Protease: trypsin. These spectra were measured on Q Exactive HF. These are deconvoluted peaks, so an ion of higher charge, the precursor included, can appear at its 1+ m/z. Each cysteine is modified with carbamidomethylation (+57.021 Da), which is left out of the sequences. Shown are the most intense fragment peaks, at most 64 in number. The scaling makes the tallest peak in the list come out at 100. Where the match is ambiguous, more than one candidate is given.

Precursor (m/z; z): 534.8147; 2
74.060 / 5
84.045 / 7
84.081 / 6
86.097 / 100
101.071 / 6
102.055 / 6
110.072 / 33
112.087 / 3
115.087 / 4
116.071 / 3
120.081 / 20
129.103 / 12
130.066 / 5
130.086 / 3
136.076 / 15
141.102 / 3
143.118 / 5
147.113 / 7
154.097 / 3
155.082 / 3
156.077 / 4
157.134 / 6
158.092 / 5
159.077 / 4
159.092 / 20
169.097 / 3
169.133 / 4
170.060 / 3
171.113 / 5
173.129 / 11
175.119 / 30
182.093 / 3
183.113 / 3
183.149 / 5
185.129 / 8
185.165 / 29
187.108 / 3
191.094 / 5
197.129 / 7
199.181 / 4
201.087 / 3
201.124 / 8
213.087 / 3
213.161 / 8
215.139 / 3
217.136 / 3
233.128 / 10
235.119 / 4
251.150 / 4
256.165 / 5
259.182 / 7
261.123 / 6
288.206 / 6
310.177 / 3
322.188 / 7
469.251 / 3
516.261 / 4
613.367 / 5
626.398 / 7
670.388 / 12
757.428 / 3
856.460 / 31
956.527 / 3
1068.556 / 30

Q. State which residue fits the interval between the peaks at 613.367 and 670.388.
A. The difference is 57.021, which corresponds to glycine (G), residue mass 57.021.

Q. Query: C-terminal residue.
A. R, arginine.

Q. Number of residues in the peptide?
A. A total of 9 residues.

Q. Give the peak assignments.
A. 175.119 = y1 | 288.206 = y2 | 613.367 = y5 | 670.388 = y6 | 856.460 = y7 | 213.161 = b2 | 158.092 = y1-NH3 | 185.165 = a2 | 155.082 = internal-GP | 169.133 = internal-PV-CO | 197.129 = internal-PV | 84.045 = immonium E-H2O | 86.097 = immonium L/I | 102.055 = immonium E | 112.087 = immonium R-NH3 | 159.092 = immonium W

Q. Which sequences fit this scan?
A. VLWGPVEIR
Chance of being right: 95%

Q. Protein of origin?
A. 27 kDa antigen Cfp30B (SRIMR7_22840, A0ABY3Z4I1), residues 102 to 110.

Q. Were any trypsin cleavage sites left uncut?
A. No.

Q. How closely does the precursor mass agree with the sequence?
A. Since the calculated m/z is 534.8137, the error works out to +1.9 ppm.